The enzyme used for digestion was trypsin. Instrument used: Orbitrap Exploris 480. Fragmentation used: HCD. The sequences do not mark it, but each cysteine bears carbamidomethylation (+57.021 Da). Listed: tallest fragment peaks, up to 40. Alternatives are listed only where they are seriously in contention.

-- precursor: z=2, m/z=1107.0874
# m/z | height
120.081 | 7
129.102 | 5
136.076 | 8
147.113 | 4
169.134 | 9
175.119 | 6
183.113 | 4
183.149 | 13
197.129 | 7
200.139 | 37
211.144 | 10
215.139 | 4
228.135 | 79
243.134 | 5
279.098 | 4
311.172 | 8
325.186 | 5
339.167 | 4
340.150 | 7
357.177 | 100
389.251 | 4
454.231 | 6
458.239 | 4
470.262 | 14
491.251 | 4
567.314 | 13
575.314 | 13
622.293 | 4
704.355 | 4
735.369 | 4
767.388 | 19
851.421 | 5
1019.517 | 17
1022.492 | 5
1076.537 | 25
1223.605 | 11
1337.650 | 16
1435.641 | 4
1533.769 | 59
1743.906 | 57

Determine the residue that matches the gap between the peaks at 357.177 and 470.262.
The match is leucine or isoleucine (L/I): gap 113.085, residue mass 113.084.

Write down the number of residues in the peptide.
20 residues in total.

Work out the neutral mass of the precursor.
Result 2212.160 Da; calc: (m/z − 1.00728) × 2.

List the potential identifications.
{"NIEIPIPVNFGPAFEGETIR": 0.99}

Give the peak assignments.
b3 357.177
b2 228.135
y14 1533.769
y16 1743.906
a2 200.139
y10 1076.537
y14++ 767.388
y9 1019.517
y12 1337.650
b4 470.262
b5 567.314
internal IP-CO 183.149
y5 575.314
y11 1223.605
internal IP 211.144
internal PV-CO 169.134
internal PVN 311.172
imm F 120.081
internal PV 197.129
b3-NH3 340.150
y1 175.119
internal IE 243.134
y7 851.421
y3 389.251
b3-H2O 339.167
internal PVNF 458.239
y6 704.355
internal TI 215.139

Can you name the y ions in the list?
y1, y3, y5, y6, y7, y9, y10, y11, y12, y14 and y16.